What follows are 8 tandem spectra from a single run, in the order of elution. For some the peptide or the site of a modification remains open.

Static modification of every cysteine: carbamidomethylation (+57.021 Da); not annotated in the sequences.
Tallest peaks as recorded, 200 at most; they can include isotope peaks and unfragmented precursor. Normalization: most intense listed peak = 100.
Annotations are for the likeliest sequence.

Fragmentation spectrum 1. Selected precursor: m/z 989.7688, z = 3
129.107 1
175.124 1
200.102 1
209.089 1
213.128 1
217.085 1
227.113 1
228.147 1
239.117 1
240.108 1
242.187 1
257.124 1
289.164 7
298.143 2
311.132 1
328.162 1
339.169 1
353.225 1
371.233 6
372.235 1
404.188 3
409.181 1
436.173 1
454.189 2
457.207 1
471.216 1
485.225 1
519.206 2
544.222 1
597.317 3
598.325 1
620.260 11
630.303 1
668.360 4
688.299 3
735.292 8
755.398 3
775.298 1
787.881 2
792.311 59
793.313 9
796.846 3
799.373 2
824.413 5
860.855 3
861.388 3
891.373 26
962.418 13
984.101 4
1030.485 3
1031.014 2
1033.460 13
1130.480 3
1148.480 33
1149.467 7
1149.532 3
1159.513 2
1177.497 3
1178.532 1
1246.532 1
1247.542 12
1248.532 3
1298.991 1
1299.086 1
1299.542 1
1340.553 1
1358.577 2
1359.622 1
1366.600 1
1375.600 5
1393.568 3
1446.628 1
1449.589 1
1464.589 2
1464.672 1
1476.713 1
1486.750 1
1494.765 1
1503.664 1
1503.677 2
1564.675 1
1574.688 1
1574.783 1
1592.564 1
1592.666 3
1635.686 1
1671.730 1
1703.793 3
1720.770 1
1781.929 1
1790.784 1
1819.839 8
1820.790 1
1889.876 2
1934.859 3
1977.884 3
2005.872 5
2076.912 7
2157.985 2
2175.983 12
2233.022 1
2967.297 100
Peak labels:
mz,ion
200.102,internal AQ
242.187,b2+
257.124,internal QQ
289.164,y2+
328.162,internal AQQ
353.225,b3-H2O+
371.233,b3+
372.235,b3+ M+1
404.188,y3+
471.216,internal QQVD
519.206,y4+
597.317,b5+
598.325,b5+ M+1
620.260,y5+
668.360,b6+
688.299,y13++
735.292,y6+
755.398,b7+
775.298,y7-NH3+
792.311,y7+
793.313,y7+ M+1
796.846,b15++
824.413,b8-H3PO4+
891.373,y8+
962.418,y9+
984.101,prec-NH3+++
1033.460,y10+
1130.480,y11-H2O+
1148.480,y11+
1159.513,b11-H2O+
1177.497,b11+
1246.532,b12-H2O+
1247.542,y12+
1358.577,y13-NH3+
1375.600,y13+
1393.568,b13+
1446.628,b14-H2O+
1503.664,y14+
1574.688,y15+
1592.666,b15+
1720.770,b16+
1790.784,y17+
1819.839,b17+
1934.859,b18+
1977.884,a19+
2005.872,b19+
2076.912,b20+
2157.985,b21-H2O+
2175.983,b21+
2233.022,b22+
2967.297,prec+
Call: KIEPEASS(+79.97)PSASEAQQVDAAVGDTDDNR 90%
Precursor neutral mass: 2966.285 Da
Order not shown by the fragments: K1-I2, P4-E5, S8-A11, S12-E13, N27-R28

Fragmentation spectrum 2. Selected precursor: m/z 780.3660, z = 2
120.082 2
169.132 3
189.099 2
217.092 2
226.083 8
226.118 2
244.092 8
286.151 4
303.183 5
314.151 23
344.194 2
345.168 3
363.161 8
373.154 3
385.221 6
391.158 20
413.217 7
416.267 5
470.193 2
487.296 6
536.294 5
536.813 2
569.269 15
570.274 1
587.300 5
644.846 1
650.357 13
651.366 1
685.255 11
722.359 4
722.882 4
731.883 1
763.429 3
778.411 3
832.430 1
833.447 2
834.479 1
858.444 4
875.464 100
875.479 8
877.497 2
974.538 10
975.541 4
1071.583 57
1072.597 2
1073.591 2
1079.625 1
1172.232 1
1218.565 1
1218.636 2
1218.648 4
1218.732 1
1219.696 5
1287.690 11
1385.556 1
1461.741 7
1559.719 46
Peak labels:
mz,ion
120.082,immonium F
244.092,b3-H3PO4+
286.151,y2-NH3+
303.183,y2+
344.194,internal FPV
363.161,internal QYA
391.158,b4-H3PO4+
416.267,y3+
487.296,y4+
536.294,y9++
650.357,y5+
651.366,y5+ M+1
685.255,b6+
778.411,y6+
858.444,y7-NH3+
875.479,y7+
974.538,y8+
975.541,y8+ M+1
1071.583,y9+
1218.648,y10+
1287.690,y11-H3PO4+
1559.719,prec+
Call: SSS(+79.97)FPVPQYALQR 60%; alternatively SS(+79.97)SFPVPQYALQR 20%; alternatively S(+79.97)SSFPVPQYALQR 20%
Positional isomers that this scan does not fully resolve.
Precursor neutral mass: 1558.717 Da

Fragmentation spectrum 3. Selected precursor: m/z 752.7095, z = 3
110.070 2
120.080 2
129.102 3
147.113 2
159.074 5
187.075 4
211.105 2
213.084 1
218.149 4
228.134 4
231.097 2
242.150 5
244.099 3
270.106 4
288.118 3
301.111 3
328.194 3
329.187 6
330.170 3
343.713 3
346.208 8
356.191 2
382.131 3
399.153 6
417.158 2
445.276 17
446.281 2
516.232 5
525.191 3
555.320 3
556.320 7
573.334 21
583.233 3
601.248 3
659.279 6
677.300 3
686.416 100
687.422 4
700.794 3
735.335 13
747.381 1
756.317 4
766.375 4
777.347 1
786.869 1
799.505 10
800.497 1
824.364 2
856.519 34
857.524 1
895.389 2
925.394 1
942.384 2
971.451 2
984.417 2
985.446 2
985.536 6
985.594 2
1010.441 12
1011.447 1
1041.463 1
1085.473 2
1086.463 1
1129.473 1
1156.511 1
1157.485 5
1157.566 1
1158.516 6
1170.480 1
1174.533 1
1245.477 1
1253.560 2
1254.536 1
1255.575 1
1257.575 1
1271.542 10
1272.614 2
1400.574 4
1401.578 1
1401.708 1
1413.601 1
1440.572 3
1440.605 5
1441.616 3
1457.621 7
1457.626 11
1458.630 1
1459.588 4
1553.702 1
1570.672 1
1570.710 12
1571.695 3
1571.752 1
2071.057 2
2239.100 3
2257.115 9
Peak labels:
mz,ion
110.070,immonium H
120.080,immonium F
129.102,y1-H2O+
147.113,y1+
159.074,a2+
187.075,b2+
218.149,y2+
228.134,internal QV
231.097,internal TE
242.150,internal IQ
270.106,b3-H2O+
288.118,b3+
329.187,y3-NH3+
343.713,y6++
346.208,y3+
356.191,internal QVQ
399.153,b4-H2O+
417.158,b4+
445.276,y4+
446.281,y4+ M+1
516.232,b5+
556.320,y5-NH3+
573.334,y5+
686.416,y6+
687.422,y6+ M+1
700.794,b12++
766.375,b7+
777.347,b14-NH3++
799.505,y7+
856.519,y8+
857.524,y8+ M+1
1010.441,b9+
1011.447,b9+ M+1
1253.560,b11-H2O+
1254.536,b11-NH3+
1271.542,b11+
1400.574,b12+
1401.578,b12+ M+1
1440.605,b13-NH3+
1441.616,b13-NH3+ M+1
1457.621,b13+
1458.630,b13+ M+1
1553.702,b14-NH3+
1570.710,b14+
Call: DATEVIHEDFNEGIIQVQAK 99%
Precursor neutral mass: 2255.107 Da
Order not shown by the fragments: D1-A2, I6-H7, E8-D9, F10-N11

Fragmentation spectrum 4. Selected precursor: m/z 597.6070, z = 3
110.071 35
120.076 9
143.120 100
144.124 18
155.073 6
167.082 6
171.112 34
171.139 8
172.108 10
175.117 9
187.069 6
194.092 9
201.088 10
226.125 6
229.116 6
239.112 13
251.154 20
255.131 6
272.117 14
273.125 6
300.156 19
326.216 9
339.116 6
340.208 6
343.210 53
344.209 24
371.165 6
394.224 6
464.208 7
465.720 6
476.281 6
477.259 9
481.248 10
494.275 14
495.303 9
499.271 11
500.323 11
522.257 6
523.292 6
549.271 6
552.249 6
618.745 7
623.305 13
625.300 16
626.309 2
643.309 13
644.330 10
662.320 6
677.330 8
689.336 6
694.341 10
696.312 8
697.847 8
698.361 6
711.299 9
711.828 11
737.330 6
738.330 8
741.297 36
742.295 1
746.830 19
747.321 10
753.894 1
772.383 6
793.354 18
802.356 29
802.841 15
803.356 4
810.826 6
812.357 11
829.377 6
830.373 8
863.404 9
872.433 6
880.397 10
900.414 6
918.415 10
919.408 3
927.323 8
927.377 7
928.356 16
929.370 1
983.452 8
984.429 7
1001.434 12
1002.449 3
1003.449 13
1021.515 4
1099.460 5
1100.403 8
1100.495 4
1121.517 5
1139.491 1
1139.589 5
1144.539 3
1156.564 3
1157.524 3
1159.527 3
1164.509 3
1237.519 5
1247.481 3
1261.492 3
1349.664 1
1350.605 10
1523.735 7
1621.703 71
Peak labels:
mz,ion
110.071,immonium H
143.120,a2+
144.124,a2+ M+1
171.112,b2+
172.108,y3++
175.117,y1+
300.156,b3+
343.210,y3+
499.271,y5-H3PO4+
618.745,y12++
643.309,y7-H3PO4+
737.330,y15-H2O++
741.297,y7+
742.295,y7+ M+1
802.356,y16-NH3++
829.377,y9-H3PO4+
900.414,y10-H3PO4+
1099.460,y11+
1350.605,b15-H3PO4+
Call: AVEAALHTAGEGSSS(+79.97)PAR 55%; alternatively AVEAALHTAGEGSS(+79.97)SPAR 25%; alternatively AVEAALHTAGEGS(+79.97)SSPAR 15%
Positional isomers that this scan does not fully resolve.
Precursor neutral mass: 1789.799 Da

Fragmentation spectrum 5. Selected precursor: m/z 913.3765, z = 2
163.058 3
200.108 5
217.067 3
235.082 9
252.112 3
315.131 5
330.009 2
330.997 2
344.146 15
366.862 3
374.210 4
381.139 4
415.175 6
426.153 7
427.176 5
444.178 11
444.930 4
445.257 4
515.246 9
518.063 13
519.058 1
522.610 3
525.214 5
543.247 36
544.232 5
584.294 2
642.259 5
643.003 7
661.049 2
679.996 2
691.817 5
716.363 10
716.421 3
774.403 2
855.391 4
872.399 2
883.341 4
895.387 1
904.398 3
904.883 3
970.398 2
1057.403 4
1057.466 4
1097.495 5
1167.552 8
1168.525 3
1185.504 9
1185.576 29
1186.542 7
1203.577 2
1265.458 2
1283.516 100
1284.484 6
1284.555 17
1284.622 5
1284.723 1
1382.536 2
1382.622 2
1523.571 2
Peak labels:
mz,ion
315.131,b3+
344.146,internal DEV
374.210,y4+
444.178,b4+
445.257,y5+
515.246,a5+
543.247,b5+
642.259,y13++
716.363,y8+
904.883,prec-NH3++
970.398,y10+
1283.516,y13+
1284.622,y14-H3PO4+
1382.622,y14+
1523.571,b15+
Call: AQDEVPESSS(+79.97)PSSAAAGR 60%; alternatively AQDEVPESS(+79.97)SPSSAAAGR 30%
Positional isomers that this scan does not fully resolve.
Precursor neutral mass: 1824.738 Da

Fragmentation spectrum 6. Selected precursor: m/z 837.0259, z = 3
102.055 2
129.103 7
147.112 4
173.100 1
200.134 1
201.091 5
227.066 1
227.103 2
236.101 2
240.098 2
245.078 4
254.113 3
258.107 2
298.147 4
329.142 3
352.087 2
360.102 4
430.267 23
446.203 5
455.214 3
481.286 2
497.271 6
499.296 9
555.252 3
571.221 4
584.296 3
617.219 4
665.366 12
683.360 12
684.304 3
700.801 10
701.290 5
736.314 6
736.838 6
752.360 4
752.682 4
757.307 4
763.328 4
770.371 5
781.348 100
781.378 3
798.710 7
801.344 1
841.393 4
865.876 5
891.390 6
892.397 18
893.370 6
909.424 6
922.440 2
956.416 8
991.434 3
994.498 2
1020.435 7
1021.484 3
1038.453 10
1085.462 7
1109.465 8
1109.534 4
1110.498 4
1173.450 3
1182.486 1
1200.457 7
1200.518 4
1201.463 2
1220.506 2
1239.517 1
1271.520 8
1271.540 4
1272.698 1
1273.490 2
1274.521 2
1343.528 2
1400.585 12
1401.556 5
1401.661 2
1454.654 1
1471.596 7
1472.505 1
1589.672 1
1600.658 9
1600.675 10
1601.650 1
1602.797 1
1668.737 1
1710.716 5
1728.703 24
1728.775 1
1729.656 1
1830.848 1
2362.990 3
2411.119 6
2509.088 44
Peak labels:
mz,ion
102.055,immonium E
129.103,y1-H2O+
147.112,y1+
227.066,internal DE-H2O
227.103,internal PE
240.098,internal EQ-H2O
245.078,internal DE
258.107,internal EQ
360.102,internal DED
430.267,y4+
446.203,y8-H2O++
455.214,y8++
497.271,b5+
499.296,y5-H3PO4+
555.252,y10++
584.296,b6+
683.360,y7-H3PO4+
684.304,y6+
700.801,b14++
736.314,b15++
752.360,b8-H2O+
763.328,y7-H2O+
770.371,b8+
781.348,y7+
841.393,b9+
891.390,y8-H2O+
892.397,y8-NH3+
909.424,y8+
956.416,b10+
991.434,b20-H3PO4++
1020.435,y9-H2O+
1038.453,y9+
1085.462,b11+
1173.450,b23-NH3++
1182.486,b12-H2O+
1200.518,b12+
1220.506,y11-H2O+
1271.540,b13+
1400.585,b14+
1471.596,b15+
1600.658,b16+
1601.650,b16+ M+1
1710.716,b17-H2O+
1728.703,b17+
2362.990,b23+
Call: KAPEASADADEDAEAEQPSS(+79.97)PSVK 95%
Precursor neutral mass: 2508.056 Da
Order not shown by the fragments: K1-A5, A7-D8, S19-S20, P21-V23

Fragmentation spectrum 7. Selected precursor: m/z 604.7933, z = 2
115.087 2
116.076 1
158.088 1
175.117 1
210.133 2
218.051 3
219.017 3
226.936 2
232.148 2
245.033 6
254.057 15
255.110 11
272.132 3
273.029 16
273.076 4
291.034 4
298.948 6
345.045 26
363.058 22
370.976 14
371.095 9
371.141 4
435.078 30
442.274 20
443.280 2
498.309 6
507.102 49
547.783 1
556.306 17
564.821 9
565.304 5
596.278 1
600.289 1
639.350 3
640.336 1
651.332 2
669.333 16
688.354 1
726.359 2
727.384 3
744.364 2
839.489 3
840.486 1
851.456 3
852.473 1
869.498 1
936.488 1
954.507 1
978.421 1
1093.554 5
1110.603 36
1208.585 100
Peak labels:
mz,ion
175.117,y1+
255.110,b2-NH3+
272.132,b2+
442.274,y4+
443.280,y4+ M+1
596.278,prec-NH3++
639.350,y7-H3PO4+
669.333,b7-H3PO4+
839.489,y9-H3PO4+
840.486,y9-H3PO4+ M+1
936.488,b10-H3PO4+
1093.554,y10+
1208.585,prec+
Call: DRLSGAS(+79.97)PLGR 85%
Precursor neutral mass: 1207.572 Da
Order not shown by the fragments: L3-S7, P8-G10

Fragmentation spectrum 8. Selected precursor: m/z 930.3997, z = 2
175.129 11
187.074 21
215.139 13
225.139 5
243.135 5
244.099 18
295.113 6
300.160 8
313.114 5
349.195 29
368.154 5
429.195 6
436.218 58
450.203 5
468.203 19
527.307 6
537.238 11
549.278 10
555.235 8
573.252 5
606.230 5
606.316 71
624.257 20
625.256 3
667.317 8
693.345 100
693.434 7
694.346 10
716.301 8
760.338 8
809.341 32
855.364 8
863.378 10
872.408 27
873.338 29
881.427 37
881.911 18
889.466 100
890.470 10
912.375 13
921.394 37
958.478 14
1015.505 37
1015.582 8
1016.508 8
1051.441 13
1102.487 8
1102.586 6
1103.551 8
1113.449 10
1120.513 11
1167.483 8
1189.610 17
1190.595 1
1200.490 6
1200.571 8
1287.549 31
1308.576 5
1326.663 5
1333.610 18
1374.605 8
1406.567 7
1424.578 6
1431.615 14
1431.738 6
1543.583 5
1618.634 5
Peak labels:
mz,ion
215.139,a2+
243.135,b2+
300.160,b3+
429.195,b4+
436.218,y4+
468.203,b5-H2O+
555.235,b6-H2O+
573.252,b6+
606.316,y6+
667.317,y15-H3PO4++
693.345,y7+
694.346,y7+ M+1
716.301,y15++
760.338,y17-H3PO4++
809.341,y17++
873.338,b10-H3PO4+
881.427,prec-H3PO4++
889.466,y9+
890.470,y9+ M+1
921.394,prec-H2O++
958.478,y10-H3PO4+
1015.505,y11-H3PO4+
1016.508,y11-H3PO4+ M+1
1287.549,y13+
1333.610,y15-H3PO4+
1374.605,y14+
1406.567,b15-H2O+
1424.578,b15+
1431.615,y15+
Call: ELGEGSSSGS(+79.97)PVSGLSSSR 90%
Precursor neutral mass: 1858.785 Da
Order not shown by the fragments: E1-L2, S7-S10, P11-V12, G14-L15, S16-R19

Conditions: Experimental condition: organism: Hordeum vulgare; material: seed embryo; extract: phosphopeptide enrichment (HAMMOC). Digest: trypsin. Tandem mass spectra were obtained on TripleTOF 5600.